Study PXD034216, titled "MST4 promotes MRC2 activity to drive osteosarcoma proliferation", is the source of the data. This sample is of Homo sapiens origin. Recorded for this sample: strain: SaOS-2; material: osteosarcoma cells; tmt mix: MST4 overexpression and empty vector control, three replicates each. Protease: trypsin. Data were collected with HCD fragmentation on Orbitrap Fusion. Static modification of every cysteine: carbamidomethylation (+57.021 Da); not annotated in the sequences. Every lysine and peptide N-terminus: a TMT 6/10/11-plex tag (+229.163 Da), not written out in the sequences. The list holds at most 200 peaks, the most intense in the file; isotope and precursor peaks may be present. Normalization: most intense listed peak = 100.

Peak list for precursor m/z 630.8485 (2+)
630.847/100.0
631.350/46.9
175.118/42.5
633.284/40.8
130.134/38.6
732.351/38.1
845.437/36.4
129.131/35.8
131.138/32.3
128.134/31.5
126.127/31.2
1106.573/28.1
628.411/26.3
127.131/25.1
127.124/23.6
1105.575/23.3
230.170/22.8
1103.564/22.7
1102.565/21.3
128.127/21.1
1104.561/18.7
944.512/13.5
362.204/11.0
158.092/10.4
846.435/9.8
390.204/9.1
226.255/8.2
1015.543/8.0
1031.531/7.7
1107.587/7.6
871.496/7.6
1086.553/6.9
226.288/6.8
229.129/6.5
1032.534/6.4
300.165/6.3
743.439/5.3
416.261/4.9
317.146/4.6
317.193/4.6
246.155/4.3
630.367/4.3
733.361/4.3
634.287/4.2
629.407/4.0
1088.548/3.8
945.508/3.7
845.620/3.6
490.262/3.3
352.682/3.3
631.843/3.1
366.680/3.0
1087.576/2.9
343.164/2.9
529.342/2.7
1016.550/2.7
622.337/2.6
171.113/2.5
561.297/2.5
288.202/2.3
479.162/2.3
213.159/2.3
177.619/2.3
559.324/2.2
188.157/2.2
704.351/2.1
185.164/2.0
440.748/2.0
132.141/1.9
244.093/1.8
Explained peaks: 126.127 [reporter] | 127.124 [reporter] | 127.131 [reporter] | 128.127 [reporter] | 128.134 [reporter] | 129.131 [reporter] | 130.134 [reporter] | 131.138 [reporter] | 132.141 [reporter+i] | 158.092 [y1-17] | 171.113 [internal VA] | 175.118 [y1] | 185.164 [internal VI-28] | 213.159 [internal VI] | 229.129 [y2-17] | 230.170 [intact tag] | 244.093 [internal QD] | 246.155 [y2] | 300.165 [y3-17] | 317.193 [y3] | 362.204 [a1] | 390.204 [b1] | 416.261 [y4] | 490.262 [a2] | 529.342 [y5] | 622.337 [precursor-17^2] | 628.411 [y6] | 630.847 [precursor^2] | 631.350 [precursor^2+i] | 633.284 [b3] | 634.287 [b3+i] | 732.351 [b4] | 733.361 [b4+i] | 743.439 [y7] | 845.437 [b5] | 846.435 [b5+i] | 871.496 [y8] | 944.512 [b6] | 945.508 [b6+i] | 1015.543 [b7] | 1016.550 [b7+i]
Leading candidate: CQDVIVAAR (very high, 99%)
Chemical formula: C50[13C]4H94N15[15N]O16S
Calculated monoisotopic mass: 1259.6859 Da
Bond coverage: 8 of 8
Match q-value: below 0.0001
Taxon: Homo sapiens
Neutral mass: 1259.682 Da
Stretches of unproven order: none